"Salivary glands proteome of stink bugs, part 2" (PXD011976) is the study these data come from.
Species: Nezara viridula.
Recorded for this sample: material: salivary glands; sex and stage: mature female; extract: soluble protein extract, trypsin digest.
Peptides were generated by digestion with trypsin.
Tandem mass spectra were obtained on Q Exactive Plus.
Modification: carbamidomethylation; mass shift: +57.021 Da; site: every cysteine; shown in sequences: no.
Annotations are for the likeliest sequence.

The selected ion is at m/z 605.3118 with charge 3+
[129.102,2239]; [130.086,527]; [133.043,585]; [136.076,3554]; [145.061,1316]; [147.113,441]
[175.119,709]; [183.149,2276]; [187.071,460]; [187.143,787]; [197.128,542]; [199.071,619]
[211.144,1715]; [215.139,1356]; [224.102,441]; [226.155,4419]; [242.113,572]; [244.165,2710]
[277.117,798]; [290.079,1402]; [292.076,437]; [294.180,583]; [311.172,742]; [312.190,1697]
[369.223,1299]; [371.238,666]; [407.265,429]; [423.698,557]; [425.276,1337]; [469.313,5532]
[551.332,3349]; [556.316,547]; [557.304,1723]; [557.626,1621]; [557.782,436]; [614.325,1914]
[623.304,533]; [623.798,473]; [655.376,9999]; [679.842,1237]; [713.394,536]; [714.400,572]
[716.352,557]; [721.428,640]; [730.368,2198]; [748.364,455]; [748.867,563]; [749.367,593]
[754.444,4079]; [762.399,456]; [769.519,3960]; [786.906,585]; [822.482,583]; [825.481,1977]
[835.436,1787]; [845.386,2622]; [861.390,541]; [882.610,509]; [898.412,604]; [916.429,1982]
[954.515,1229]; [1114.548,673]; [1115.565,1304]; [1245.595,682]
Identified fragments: 147.11 (y1 +K), 244.17 (y2 +P), 469.31 (y4 +PK), 655.38 (y6 +GE), 754.44 (y7 +V), 825.48 (y8 +A), 954.52 (y9 +E), 1114.55 (y10 +C), 557.78 (y10^2), 1245.60 (y11 +M), 623.30 (y11^2), 679.84 (y12^2 +L), 730.37 (y13^2 +T), 786.91 (y14^2 +L), 835.44 (y15^2 +P), 145.06 (b2 +GS), 242.11 (b3 +P), 129.10 (y1-H2O), 130.09 (y1-NH3), 226.16 (y2-H2O), 224.10 (b3-H2O), 183.15 (internal-PL-CO), 187.07 (internal-GE), 187.14 (internal-LT-CO), 197.13 (internal-LT-H2O), 211.14 (internal-PL), 215.14 (internal-LT), 290.08 (internal-CE), 292.08 (internal-MC), 294.18 (internal-PLT-H2O), 312.19 (internal-PLT), 425.28 (internal-PLTL), 556.32 (internal-PLTLM), 133.04 (Imm-C(cam))
Sequence: GSPLTLMCEAVGEPKPK
Confidence: very high, 99%
Monoisotopic mass: 1812.9114 Da
Mass error: +1.2 ppm
Share of listed intensity explained: 62%
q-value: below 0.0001
From protein: Uncharacterized protein (NEZAVI_LOCUS840, A0A9P0H1Y7)
Neutral mass: 1812.914 Da
Order not shown by the fragments: G1-S2, G12-E13, P14-K15